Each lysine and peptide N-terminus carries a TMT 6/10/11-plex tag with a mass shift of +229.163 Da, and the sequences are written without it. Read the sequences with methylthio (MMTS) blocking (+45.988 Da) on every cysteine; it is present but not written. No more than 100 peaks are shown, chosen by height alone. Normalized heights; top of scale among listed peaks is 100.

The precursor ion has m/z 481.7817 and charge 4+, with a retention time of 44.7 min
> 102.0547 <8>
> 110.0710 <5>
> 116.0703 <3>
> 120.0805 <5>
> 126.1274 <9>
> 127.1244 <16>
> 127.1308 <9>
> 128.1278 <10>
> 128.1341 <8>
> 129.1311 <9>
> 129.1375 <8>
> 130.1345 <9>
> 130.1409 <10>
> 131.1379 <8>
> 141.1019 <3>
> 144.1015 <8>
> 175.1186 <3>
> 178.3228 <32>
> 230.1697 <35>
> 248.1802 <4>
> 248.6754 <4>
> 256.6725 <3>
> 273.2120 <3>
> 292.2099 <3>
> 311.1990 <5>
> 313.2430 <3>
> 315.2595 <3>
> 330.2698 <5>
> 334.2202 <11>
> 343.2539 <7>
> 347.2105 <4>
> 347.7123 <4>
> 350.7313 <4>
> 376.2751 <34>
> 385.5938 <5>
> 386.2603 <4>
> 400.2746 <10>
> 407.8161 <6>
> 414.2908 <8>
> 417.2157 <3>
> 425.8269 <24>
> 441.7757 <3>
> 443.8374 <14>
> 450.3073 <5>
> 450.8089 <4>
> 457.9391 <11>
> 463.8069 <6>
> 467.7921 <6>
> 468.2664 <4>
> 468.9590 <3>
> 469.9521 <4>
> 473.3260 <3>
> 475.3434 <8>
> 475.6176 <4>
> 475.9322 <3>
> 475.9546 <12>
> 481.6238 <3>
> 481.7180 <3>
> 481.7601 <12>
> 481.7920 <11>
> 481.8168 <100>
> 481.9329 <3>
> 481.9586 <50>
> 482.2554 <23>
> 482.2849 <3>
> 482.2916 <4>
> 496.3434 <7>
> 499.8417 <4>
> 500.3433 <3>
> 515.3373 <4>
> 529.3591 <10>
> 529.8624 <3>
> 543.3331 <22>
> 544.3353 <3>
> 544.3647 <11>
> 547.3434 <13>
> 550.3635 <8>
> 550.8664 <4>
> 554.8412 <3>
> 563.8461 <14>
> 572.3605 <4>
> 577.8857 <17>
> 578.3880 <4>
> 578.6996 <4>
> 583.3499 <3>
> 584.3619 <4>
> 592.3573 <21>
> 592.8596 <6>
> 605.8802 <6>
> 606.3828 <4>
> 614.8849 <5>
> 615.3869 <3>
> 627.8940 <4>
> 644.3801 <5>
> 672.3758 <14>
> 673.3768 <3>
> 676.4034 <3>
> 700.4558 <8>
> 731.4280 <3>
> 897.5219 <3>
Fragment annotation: 230.1697 (intact tag); 376.2751 (y(1)); 543.3331 (b(3)); 592.3573 (b(7) 2+); 577.8857 (y(7)-H3PO4 2+); 127.1244 (reporter ion); 672.3758 (b(4)); 563.8461 (b(6) 2+); 544.3647 (y(3)-H3PO4); 130.1409 (reporter ion); 529.3591 (y(6)-H3PO4 2+); 128.1278 (reporter ion); 126.1274 (reporter ion); 130.1345 (reporter ion); 129.1311 (reporter ion); 127.1308 (reporter ion); 128.1341 (reporter ion); 475.3434 (y(2)); 129.1375 (reporter ion); 102.0547 (imm. E); 414.2908 (b(2)); 700.4558 (y(5)-H3PO4); 131.1379 (reporter ion); 343.2539 (b(1)); 592.8596 (b(7) 2+ isotope); 644.3801 (a(4)); 578.3880 (y(7)-H3PO4 2+ isotope); 350.7313 (y(5)-H3PO4 2+); 584.3619 (internal-EPK); 515.3373 (a(3)); 529.8624 (y(6)-H3PO4 2+ isotope); 676.4034 (b(9)-H3PO4 2+); 583.3499 (b(7)-H2O 2+); 315.2595 (a(1)); 544.3353 (b(3) isotope); 554.8412 (b(6)-H2O 2+); 673.3768 (b(4) isotope)
Best candidate: LAEEPKGVS[Phospho]VK (confidence 99%)
Modified residues: phosphorylation on S9
Matched intensity: 41%
Cleavages seen: 8 of 10
From protein: Cardiomyopathy-associated protein 5 (Cmya5, Q70KF4)
Protein positions: 2042-2052
Residues the ladder does not order: P5-K6, V8-S9

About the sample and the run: Organism of origin: Mus musculus. Conditions of this sample: strain: C57BL/6J; material: quadriceps muscle; extract: TiO2 phosphopeptide enrichment (acetyl-lysine flow-through); sex: female; mixed groups: young, aged, aged + Corylin, pooled reference. The proteins underwent trypsin digestion. The mass spectrometer was Orbitrap Fusion Lumos.